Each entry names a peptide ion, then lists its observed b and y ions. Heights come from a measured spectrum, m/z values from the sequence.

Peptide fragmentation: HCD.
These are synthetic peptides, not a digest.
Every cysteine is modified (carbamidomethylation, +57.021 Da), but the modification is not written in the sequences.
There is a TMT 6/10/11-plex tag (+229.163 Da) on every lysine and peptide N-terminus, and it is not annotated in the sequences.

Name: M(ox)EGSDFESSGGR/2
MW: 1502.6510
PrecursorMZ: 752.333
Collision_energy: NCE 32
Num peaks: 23
175.119 13 y1
232.140 2 y2
289.162 5 y3
376.194 7 y4
377.206 14 b1
463.226 43 y5
471.202 3 y9 2+
506.248 11 b2
563.270 3 b3
592.269 4 y6
650.302 3 b4
739.337 100 y7
765.329 40 b5
854.364 6 y8
912.397 6 b6
941.396 5 y9
998.417 29 y10
1041.440 19 b7
1127.460 25 y11
1128.472 14 b8
1215.504 4 b9
1272.525 2 b10
1329.547 5 b11

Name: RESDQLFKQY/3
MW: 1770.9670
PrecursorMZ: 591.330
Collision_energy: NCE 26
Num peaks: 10
310.140 4 y2
359.190 100 b4 2+
423.219 14 b5 2+
479.761 13 b6 2+
553.296 7 b7 2+
667.398 21 y3
731.925 8 b8 2+
814.466 24 y4
927.550 6 y5
1055.609 35 y6

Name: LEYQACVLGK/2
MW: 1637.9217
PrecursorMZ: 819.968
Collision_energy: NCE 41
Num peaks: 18
343.254 62 b1
376.276 28 y1
433.297 56 y2
472.297 100 b2
546.381 38 y3
635.360 37 b3
645.450 13 y4
763.419 48 b4
805.480 14 y5
834.456 27 b5
876.517 11 y6
994.487 26 b6
1004.576 4 y7
1093.555 9 b7
1167.639 3 y8
1206.639 3 b8
1263.661 2 b9
1296.682 2 y9

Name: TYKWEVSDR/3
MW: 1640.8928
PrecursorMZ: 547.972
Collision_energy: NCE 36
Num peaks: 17
175.119 100 y1
290.146 2 y2
331.218 10 b1
377.178 5 y3
426.273 18 b3 2+
476.246 19 y4
494.281 5 b2
519.313 16 b4 2+
574.817 6 y7 2+
583.834 68 b5 2+
605.289 7 y5
633.368 22 b6 2+
656.348 16 y8 2+
676.884 14 b7 2+
734.398 92 b8 2+
791.368 9 y6
1311.689 12 y8

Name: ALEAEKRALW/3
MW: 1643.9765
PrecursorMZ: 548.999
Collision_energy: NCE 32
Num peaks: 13
205.097 47 y1
301.207 18 b1
318.181 13 y2
414.291 19 b2
451.792 89 y5 2+
545.319 18 y4
550.839 19 b6 2+
551.832 100 y7 2+
614.371 29 b4
628.890 21 b7 2+
664.409 31 b8 2+
720.951 19 b9 2+
743.414 67 b5

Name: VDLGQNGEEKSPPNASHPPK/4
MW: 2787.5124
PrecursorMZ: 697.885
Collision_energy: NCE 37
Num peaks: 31
237.168 9 y2 2+
285.694 53 y3 2+
329.239 6 b1
354.224 7 y4 2+
376.276 61 y1
397.740 2 y5 2+
433.258 1 y6 2+
444.266 18 b2
473.328 73 y2
557.350 10 b3
570.381 100 y3
587.333 5 y9 2+
614.371 7 b4
630.849 2 y10 2+
707.440 3 y4
725.723 3 y16 3+
740.387 6 b17 3+
742.430 11 b5
764.922 16 b10 2+
782.425 2 y18 3+
808.438 37 b11 2+
856.473 5 b6
905.491 2 b13 2+
913.494 4 b7
962.512 15 b14 2+
967.031 2 y14 2+
998.031 20 b15 2+
1041.547 36 b16 2+
1042.537 17 b8
1110.077 6 b17 2+
1171.579 4 b9

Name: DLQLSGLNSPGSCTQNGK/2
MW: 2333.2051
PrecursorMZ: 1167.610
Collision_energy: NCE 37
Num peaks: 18
345.197 66 b1
376.276 21 y1
433.297 34 y2
458.281 41 b2
547.340 31 y3
586.340 100 b3
675.399 12 y4
699.424 36 b4
776.446 13 y5
786.456 22 b5
843.477 28 b6
936.477 7 y6
956.561 15 b7
1023.509 6 y7
1070.604 16 b8
1157.636 8 b9
1177.583 31 y9
1264.615 6 y10

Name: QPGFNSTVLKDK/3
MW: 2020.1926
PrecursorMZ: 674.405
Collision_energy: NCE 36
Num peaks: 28
120.081 3 imm(F)
358.229 83 b1
376.276 40 y1
424.784 5 y3 2+
455.282 2 b2
481.326 9 y4 2+
491.303 10 y2
512.303 5 b3
530.860 6 y5 2+
581.384 3 y6 2+
624.900 5 y7 2+
659.371 6 b4
681.922 7 y8 2+
755.456 8 y9 2+
765.956 4 b10 2+
773.414 5 b5
783.966 10 y10 2+
823.469 18 b11 2+
832.493 100 y11 2+
848.561 8 y3
860.446 2 b6
961.494 2 b7
1060.713 4 y5
1161.761 3 y6
1173.646 6 b9
1248.793 3 y7
1362.836 2 y8
1663.978 2 y11

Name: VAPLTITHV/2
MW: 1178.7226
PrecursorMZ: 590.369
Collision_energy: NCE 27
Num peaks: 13
255.145 99 y2
329.239 9 b1
356.193 47 y3
400.276 16 b2
469.277 6 y4
531.829 74 b8 2+
570.325 4 y5
610.413 11 b4
711.460 34 b5
780.461 3 y7
824.544 45 b6
851.499 7 y8
925.592 100 b7

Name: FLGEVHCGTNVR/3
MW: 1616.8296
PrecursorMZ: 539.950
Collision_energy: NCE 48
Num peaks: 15
175.119 30 y1
274.187 6 y2
377.239 52 b1
388.230 4 y3
422.198 4 y7 2+
456.761 2 b6 2+
489.278 4 y4
490.323 29 b2
546.299 26 y5
547.344 53 b3
676.387 100 b4
706.330 45 y6
775.455 15 b5
843.389 8 y7
942.457 1 y8

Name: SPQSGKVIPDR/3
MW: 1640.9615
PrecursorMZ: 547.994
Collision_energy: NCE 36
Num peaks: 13
175.119 100 y1
317.202 35 b1
387.199 12 y3
478.808 1 y6 2+
500.283 3 y4
507.319 3 y7 2+
522.316 17 b6 2+
550.835 5 y8 2+
571.850 31 b7 2+
599.351 3 y5
628.392 31 b8 2+
663.391 34 y10 2+
734.432 56 b10 2+

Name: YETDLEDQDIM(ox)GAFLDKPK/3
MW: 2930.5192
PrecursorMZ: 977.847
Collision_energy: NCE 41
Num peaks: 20
376.276 39 y1
393.234 27 b1
415.797 51 y3 2+
473.328 84 y2
522.276 35 b2
529.852 5 y5 2+
603.387 5 y6 2+
623.324 14 b3
638.905 4 y7 2+
667.416 7 y8 2+
738.351 100 b4
830.586 23 y3
851.435 35 b5
980.477 29 b6
1058.697 6 y5
1095.504 30 b7
1205.766 4 y6
1223.563 5 b8
1333.824 4 y8
1338.590 19 b9